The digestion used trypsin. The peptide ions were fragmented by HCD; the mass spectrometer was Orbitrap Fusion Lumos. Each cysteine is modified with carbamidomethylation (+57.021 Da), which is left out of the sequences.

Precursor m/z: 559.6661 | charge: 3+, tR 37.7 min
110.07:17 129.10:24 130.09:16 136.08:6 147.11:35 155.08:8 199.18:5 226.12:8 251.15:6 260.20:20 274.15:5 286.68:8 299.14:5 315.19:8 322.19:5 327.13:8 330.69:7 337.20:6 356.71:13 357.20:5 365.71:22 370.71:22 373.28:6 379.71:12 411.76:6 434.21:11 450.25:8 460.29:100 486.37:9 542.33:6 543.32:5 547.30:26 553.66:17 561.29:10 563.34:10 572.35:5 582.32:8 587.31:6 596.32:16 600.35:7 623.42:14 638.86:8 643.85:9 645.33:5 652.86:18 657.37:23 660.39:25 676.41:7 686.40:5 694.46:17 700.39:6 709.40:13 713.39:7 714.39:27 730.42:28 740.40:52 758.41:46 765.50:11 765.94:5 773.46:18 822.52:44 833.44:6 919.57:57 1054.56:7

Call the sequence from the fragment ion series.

The neutral mass is 1675.976 Da for the 3+ precursor at m/z 559.6661.

y ions: C-terminus first, starting mass water plus a proton (19.018):
y1 147.11: +128.09 = K
y2 260.20: +113.09 = L/I
y3 373.28: +113.08 = L/I
y4 486.37: +113.09 = L/I
y5 623.42: +137.05 = H
y6 694.46: +71.04 = A
y7 765.50: +71.04 = A
y8 822.52: +57.02 = G
y9 919.57: +97.05 = P
From the last y ion up to MH+: 757.41 = a gap (residues unknown)

The b-ion series, read from the N-terminus, with a start of 1.007 (one proton):
b(n) 600.35: +599.34 = a gap (residues unknown)
b(n) 657.37: +57.02 = G
b(n) 758.41: +101.04 = T
b(n) 1054.56: +296.15 = a gap (residues unknown)

Combined: <gap 599.34>GTPGAAHLLLK. These steps give only the mass of each gap. I and L are not distinguished.

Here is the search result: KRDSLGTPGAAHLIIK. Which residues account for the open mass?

599.34: KRDSL, 599.339 by calculation
Its calculated mass is 1675.973 Da, and the precursor gives 1675.976.

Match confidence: high
Labelled peaks: 460.29 -> y9^2+ | 919.57 -> y9 | 740.40 -> b7-H2O | 758.41 -> b7 | 822.52 -> y8 | 147.11 -> y1 | 730.42 -> a7 | 547.30 -> PGAAHL internal | 129.10 -> y1-H2O | 657.37 -> b6 | 370.71 -> b7-H2O^2+ | 260.20 -> y2 | 652.86 -> b13^2+ | 110.07 -> Imm-H | 553.66 -> precursor-H2O^3+ | 694.46 -> y6 | 596.32 -> b12^2+ | 130.09 -> y1-NH3 | 623.42 -> y5 | 709.40 -> b14^2+ | 379.71 -> b7^2+ | 765.50 -> y7 | 434.21 -> PGAAH internal | 643.85 -> b13-H2O^2+ | 486.37 -> y4 | 226.12 -> PGA internal | 155.08 -> PG internal | 1054.56 -> b11 | 600.35 -> b5 | 373.28 -> y3 | 251.15 -> HL internal | 411.76 -> y8^2+ | 700.39 -> b14-H2O^2+ | 587.31 -> b12-H2O^2+ | 572.35 -> a5 | 322.19 -> AHL internal | 765.94 -> b15^2+